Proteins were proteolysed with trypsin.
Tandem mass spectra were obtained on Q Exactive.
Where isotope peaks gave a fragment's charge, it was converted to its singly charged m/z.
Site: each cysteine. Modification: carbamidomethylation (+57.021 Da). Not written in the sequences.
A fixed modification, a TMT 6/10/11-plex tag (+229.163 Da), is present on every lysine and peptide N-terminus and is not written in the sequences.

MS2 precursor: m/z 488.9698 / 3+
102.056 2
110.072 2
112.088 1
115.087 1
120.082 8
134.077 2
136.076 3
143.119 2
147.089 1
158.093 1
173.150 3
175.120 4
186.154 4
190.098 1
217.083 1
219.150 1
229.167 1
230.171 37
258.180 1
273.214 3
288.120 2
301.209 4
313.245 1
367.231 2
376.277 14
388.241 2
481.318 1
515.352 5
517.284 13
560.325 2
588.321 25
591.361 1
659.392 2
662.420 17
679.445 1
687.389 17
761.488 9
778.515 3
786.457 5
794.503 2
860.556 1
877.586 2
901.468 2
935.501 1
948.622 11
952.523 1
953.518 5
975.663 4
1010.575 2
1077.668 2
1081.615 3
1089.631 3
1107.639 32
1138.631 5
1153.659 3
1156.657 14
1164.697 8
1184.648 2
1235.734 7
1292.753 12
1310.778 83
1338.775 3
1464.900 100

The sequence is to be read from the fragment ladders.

The precursor at m/z 488.9698 with charge 3+ has a neutral mass of 1463.888 Da.

In the y series, reading runs from the C-terminus and begins at water plus a proton (19.018):
y1 376.277: +357.259 = K(+229.16)
y3 679.445: +303.168 = maybe F + R; order not shown
y4 778.515: +99.070 = V
y5 877.586: +99.071 = V
y6 948.622: +71.036 = A
y7 1077.668: +129.046 = E
y8 1164.697: +87.029 = S
From the last y ion up to MH+: 300.20 = A with the terminal +229.16

The b ladder begins at 1.007 (a proton) and is read from the N-terminus:
b1 301.209: +300.202 = A with the terminal +229.16
b2 388.241: +87.032 = S
b3 517.284: +129.043 = E
b4 588.321: +71.037 = A
b5 687.389: +99.068 = V
b6 786.457: +99.068 = V
b8 1089.631: +303.174 = maybe F + R; order not shown
End of the b ladder to MH+ - H2O: 357.25 = K(+229.16)

What the steps support is ASEAVV[303.174 Da]K; they leave the rest open.

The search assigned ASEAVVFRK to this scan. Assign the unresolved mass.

303.174 Da is FR, whose residues add up to 303.170.
Its calculated mass is 1463.887 Da, and the precursor gives 1463.888.

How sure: 99%
Assigned peaks:
mz,ion
102.056,imm(E)
112.088,imm(R-NH3)
120.082,imm(F)
230.171,cleaved tag
258.180,y2-NH3 2+
273.214,a1
288.120,internal-SEA
301.209,b1
376.277,y1
388.241,b2
515.352,y2-NH3
517.284,b3
560.325,a4
588.321,b4
659.392,a5
662.420,y3-NH3
679.445,y3
687.389,b5
761.488,y4-NH3
778.515,y4
786.457,b6
860.556,y5-NH3
877.586,y5
948.622,y6
1077.668,y7
1089.631,b8
1164.697,y8
1464.900,precursor